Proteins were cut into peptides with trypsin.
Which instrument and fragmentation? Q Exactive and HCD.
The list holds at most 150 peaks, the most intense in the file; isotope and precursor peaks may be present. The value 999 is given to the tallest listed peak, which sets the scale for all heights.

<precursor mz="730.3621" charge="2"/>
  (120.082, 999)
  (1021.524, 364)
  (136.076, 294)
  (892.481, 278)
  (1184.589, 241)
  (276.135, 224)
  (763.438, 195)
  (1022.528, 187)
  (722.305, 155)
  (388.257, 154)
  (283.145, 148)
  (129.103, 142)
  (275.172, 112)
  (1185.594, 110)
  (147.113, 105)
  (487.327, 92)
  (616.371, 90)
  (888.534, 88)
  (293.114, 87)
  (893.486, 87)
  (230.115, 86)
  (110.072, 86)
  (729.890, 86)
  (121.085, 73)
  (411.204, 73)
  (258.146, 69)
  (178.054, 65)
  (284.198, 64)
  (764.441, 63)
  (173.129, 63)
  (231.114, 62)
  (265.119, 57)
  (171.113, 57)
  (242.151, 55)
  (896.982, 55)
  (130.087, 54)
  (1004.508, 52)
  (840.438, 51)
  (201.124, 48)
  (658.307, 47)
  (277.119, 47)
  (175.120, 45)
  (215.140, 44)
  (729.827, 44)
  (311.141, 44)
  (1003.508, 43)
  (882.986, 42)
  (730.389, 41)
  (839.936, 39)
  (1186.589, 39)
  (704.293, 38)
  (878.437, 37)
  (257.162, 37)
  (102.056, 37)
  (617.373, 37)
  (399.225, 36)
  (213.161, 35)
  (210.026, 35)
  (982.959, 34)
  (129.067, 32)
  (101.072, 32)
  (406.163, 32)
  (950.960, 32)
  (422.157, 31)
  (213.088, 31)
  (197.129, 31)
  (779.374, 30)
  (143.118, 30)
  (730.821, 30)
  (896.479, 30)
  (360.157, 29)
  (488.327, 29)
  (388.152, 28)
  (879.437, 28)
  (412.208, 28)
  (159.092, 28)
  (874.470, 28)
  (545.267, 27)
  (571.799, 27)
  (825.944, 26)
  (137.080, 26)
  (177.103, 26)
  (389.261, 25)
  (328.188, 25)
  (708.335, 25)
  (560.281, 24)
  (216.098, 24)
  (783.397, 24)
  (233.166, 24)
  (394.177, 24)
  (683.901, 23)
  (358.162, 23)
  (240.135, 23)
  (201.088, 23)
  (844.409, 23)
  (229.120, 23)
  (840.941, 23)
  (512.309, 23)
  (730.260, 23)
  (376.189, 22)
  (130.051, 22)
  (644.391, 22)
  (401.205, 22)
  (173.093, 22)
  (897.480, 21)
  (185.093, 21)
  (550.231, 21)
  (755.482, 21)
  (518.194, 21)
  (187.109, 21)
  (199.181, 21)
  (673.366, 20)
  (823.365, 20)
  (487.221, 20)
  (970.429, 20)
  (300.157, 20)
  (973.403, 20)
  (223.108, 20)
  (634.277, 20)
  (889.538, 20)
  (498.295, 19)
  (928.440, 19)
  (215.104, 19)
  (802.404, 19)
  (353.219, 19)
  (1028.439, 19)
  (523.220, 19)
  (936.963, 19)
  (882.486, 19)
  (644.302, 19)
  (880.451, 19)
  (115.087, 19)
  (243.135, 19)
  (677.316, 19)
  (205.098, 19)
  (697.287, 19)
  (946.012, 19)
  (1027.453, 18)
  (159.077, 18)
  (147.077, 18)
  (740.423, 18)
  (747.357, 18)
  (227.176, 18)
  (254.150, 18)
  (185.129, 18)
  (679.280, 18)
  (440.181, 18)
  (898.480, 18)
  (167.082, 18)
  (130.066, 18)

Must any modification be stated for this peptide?
None to report.

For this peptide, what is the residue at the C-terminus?
Lysine, written K.

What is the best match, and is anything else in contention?
- AGFYEEFEVLQK (99%)

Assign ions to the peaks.
147.113: y1 +K
275.172: y2 +Q
388.257: y3 +L
487.327: y4 +V
616.371: y5 +E
763.438: y6 +F
892.481: y7 +E
1021.524: y8 +E
1184.589: y9 +Y
129.067: b2 +AG
276.135: b3 +F
697.287: b6 +YEE
973.403: b8 +FE
129.103: y1-H2O
130.087: y1-NH3
257.162: y2-H2O
258.146: y2-NH3
874.470: y7-H2O
1003.508: y8-H2O
550.231: b5-H2O
679.280: b6-H2O
101.072: a2
177.103: int. GF-CO
201.124: int. EV-CO
205.098: int. GF
213.161: int. VL
229.120: int. EV
242.151: int. LQ
265.119: int. YE-CO
277.119: int. EF
283.145: int. FY-CO
293.114: int. YE
311.141: int. FY
376.189: int. FEV
388.152: int. EEF-H2O
406.163: int. EEF
422.157: int. YEE
440.181: int. FYE
102.056: Imm-E
120.082: Imm-F
136.076: Imm-Y
121.085: Imm-F 13C
137.080: Imm-Y 13C
389.261: y3 13C
488.327: y4 13C
617.373: y5 13C
764.441: y6 13C
893.486: y7 13C
1004.508: y8-H2O 13C
1022.528: y8 13C
1185.594: y9 13C
1186.589: y9 13C2

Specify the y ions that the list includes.
y1, y2, y3, y4, y5, y6, y7, y8 and y9.

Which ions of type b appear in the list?
b2, b3, b6 and b8.

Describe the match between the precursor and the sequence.
Referenced to the computed m/z of 730.3588, the error is +4.5 ppm.